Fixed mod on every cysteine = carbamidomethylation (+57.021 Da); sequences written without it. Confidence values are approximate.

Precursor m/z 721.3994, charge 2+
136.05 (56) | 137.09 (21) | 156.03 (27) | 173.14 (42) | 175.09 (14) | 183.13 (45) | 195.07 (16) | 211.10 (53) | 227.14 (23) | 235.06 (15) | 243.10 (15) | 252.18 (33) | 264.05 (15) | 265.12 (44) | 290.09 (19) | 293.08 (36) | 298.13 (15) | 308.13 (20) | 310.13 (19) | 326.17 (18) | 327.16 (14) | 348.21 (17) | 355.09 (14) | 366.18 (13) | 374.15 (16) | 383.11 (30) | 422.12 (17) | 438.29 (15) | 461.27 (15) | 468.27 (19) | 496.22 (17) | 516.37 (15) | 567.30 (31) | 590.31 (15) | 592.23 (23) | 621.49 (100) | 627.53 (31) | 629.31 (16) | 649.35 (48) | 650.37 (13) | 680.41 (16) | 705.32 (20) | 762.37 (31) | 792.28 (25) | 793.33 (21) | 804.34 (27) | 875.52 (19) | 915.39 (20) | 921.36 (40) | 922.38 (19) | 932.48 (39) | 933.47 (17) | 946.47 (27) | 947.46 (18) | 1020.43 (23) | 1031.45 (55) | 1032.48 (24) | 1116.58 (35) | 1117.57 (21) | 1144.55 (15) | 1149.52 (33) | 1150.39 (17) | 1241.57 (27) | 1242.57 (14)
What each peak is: 252.18 (y2) | 366.18 (y3) | 592.23 (y5) | 649.35 (y6) | 762.37 (y7) | 875.52 (y8) | 438.29 (y8^2+) | 946.47 (y9) | 1116.58 (y11) | 627.53 (y12^2+) | 326.17 (b3) | 383.11 (b4) | 496.22 (b5) | 567.30 (b6) | 680.41 (b7) | 235.06 (y2-17) | 348.21 (y3-18) | 308.13 (b3-18) | 298.13 (a3) | 355.09 (a4) | 468.27 (a5) | 650.37 (y6 isotope) | 1117.57 (y11 isotope)
Peptide: STHGLAILGPENPK[Label:13C(6)15N(2)]
Assignment confidence: high
Alternatives: none
Modifications: a heavy SILAC label on K14
Molecular formula: C57[13C]6H104N16[15N]2O20
Mass error: +1.8 ppm
Matched intensity: 32%
Bond coverage: 10 of 13
Protein's organism: Homo sapiens
Residues whose order the peaks leave open: S1-T2, P10-E11, P13-K14

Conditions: The sample was sourced from Homo sapiens. Run on Orbitrap Fusion. Low-resolution MS/MS; allow 0.5 m/z on fragment masses.